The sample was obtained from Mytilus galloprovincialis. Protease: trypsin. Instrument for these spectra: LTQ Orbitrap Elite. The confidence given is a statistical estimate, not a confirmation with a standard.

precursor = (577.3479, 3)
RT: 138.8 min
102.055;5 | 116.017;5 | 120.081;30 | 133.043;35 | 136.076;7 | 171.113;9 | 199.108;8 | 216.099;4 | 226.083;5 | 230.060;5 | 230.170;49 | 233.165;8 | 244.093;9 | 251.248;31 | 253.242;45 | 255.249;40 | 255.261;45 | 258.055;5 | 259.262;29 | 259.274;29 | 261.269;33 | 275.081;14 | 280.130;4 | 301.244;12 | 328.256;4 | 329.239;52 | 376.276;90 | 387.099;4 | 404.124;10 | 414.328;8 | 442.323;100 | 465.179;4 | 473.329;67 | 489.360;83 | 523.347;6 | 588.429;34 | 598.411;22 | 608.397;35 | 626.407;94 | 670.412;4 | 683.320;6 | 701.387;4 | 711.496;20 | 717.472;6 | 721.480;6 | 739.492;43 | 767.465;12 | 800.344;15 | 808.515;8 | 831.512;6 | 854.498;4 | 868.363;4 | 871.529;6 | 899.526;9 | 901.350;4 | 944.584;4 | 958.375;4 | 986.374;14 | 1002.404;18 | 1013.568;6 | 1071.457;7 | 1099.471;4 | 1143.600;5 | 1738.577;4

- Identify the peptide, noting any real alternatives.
  [+229.1629]-VLPSIC[+57.0215]NEVLK[+229.1629]
Confidence in the match: 99%

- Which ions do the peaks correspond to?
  {"102.055": "E immonium", "133.043": "C(cam) immonium", "216.099": "int(NE-CO)", "226.083": "int(NE-H2O)", "230.170": "whole tag", "244.093": "int(NE)", "275.081": "int(C[+57.0215]N)", "301.244": "a1", "329.239": "b1", "376.276": "y1", "404.124": "int(C[+57.0215]NE)", "414.328": "a2", "442.323": "b2", "489.360": "y2", "588.429": "y3", "598.411": "a4", "608.397": "b4-H2O", "626.407": "b4", "711.496": "a5", "717.472": "y4", "721.480": "b5-H2O", "739.492": "b5", "831.512": "y5", "871.529": "a6", "899.526": "b6", "1013.568": "b7"}

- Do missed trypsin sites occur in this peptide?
  No missed cleavages.

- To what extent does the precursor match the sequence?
  Calc. m/z 577.3477, error +0.3 ppm.

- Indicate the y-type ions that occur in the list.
  y1, y2, y3, y4 and y5.

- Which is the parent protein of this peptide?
  Prohibitin (MGAL_10B003470, A0A8B6BJW5), residues 132 to 142.